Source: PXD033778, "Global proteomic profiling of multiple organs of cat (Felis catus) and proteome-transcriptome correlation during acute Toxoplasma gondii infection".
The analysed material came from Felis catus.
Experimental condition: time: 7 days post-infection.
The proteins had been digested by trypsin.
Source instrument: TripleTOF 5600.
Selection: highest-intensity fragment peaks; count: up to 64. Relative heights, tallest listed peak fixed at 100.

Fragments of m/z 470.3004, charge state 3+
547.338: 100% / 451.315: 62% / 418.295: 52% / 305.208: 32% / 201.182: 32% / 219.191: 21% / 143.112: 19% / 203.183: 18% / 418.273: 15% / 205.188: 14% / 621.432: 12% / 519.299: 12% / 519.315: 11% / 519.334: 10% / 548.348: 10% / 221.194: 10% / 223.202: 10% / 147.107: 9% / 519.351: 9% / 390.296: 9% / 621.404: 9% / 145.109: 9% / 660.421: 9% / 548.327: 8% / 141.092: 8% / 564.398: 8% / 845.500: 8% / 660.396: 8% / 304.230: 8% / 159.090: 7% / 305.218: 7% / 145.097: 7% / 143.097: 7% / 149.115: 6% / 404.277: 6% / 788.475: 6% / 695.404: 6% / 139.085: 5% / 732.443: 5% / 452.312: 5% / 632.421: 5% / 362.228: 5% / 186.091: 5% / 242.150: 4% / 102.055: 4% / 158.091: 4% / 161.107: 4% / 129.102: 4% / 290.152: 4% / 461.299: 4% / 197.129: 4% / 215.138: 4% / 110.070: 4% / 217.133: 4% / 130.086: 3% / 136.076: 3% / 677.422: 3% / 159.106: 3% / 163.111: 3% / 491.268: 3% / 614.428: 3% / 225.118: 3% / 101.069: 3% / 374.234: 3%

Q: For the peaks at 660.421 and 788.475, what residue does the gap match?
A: The gap equals 128.054 and corresponds to glutamine (Q), which has a residue mass of 128.059.

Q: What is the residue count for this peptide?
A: Number of residues: 7.

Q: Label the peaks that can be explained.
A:
| m/z | ion |
|---|---|
| 547.338 | b2+ |
| 451.315 | y1+ |
| 418.295 | b1+ |
| 519.351 | a2+ |
| 390.296 | a1+ |
| 660.421 | b3+ |
| 564.398 | y2+ |
| 845.500 | b5+ |
| 788.475 | b4+ |
| 732.443 | y4-NH3+ |
| 632.421 | a3+ |
| 242.150 | int(LQ) |
| 102.055 | Imm-E |

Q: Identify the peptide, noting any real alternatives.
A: (+304.21)-LELQGIK(+304.21) (prob. 99%)

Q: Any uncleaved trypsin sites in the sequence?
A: None present.